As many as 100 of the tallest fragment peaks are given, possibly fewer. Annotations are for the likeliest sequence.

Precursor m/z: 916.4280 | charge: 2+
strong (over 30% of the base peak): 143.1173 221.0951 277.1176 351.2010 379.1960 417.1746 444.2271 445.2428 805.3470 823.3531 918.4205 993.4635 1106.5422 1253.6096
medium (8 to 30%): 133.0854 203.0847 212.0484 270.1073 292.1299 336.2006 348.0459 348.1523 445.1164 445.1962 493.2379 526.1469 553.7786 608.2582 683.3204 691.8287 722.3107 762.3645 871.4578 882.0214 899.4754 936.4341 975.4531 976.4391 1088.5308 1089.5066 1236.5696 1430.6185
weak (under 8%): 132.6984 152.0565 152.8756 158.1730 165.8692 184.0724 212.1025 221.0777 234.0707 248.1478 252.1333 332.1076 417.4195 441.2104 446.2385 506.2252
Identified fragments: y2 +MA 221.0951; y3 +A 292.1299; b4 379.1960; b5 +N 493.2379; b6 +D 608.2582; b7 +N 722.3107; b8 +T 823.3531; b9 +L 936.4341; b10 +G 993.4635; b11 +I 1106.5422; b12 +F 1253.6096; y2-H2O 203.0847; b8-H2O 805.3470; b9-H2O 918.4205; b10-H2O 975.4531; b10-NH3 976.4391; b11-H2O 1088.5308; b11-NH3 1089.5066; b12-NH3 1236.5696; a3 252.1333; a4 351.2010; FE internal 277.1176; FEA internal 348.1523
Plausible peptides:
1) [Gln->pyro-Glu]-QPAVNDNTLGIFEASAMA 99%
Modifications: cyclisation to pyroglutamate on the N-terminus
Formula: C79H122N20O28S
Matched intensity: 68%
Backbone bonds with an ion: 11 of 17
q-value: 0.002
Protein: FMRFamide-like neuropeptides 2 (flp-2, G5EFN6)
Species: Caenorhabditis elegans
Observed mass: 1830.841 Da
Order not shown by the fragments: Q1-V4, E13-S15, M17-A18

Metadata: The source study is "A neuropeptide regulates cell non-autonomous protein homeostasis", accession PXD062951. Derived from Caenorhabditis elegans. Sample conditions: material: whole worms (adult hermaphrodites); time: day 2 of adulthood; medium: liquid culture with E. coli OP50; extract: methanol/water/acetic acid peptide extract, delipidated, size-excluded, C18 desalted. The experiment did not involve protease digestion of the sample. Data acquired on Q Exactive.